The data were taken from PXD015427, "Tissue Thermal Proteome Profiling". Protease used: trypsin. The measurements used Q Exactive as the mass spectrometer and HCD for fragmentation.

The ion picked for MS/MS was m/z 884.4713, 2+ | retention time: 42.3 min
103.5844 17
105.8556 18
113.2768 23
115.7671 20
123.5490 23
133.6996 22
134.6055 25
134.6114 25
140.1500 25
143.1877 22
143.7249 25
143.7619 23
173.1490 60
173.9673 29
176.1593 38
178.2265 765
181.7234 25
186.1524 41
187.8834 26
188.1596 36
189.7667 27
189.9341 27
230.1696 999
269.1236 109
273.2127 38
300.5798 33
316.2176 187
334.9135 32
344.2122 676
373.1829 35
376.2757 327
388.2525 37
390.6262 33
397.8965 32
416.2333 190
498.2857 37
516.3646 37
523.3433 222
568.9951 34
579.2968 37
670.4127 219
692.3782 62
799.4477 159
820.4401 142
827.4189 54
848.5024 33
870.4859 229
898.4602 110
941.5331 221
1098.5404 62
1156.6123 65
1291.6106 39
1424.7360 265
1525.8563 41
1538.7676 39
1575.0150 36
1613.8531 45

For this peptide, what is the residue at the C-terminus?
It is lysine (K).

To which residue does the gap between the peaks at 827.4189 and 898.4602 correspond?
Peak-to-peak difference 71.0413; matches alanine (A), residue mass 71.0371.

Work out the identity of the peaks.
376.2757,y1
523.3433,y2
670.4127,y3
799.4477,y4
870.4859,y5
941.5331,y6
1156.6123,y8
1424.7360,y11
344.2122,b1
498.2857,b3
827.4189,b6
898.4602,b7
1098.5404,b9
316.2176,a1
269.1236,internal-PGN
230.1696,intact tag

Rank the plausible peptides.
(+229.16)-NPGNSQAAEFFK(+229.16) - near certain
Likely also present: (+229.16)-ADYLQVGVTSQK(+229.16) (2+, m/z 884.00): b2 416.2333, b3 579.2968, b4 692.3782, b5 820.4401, y6 848.5024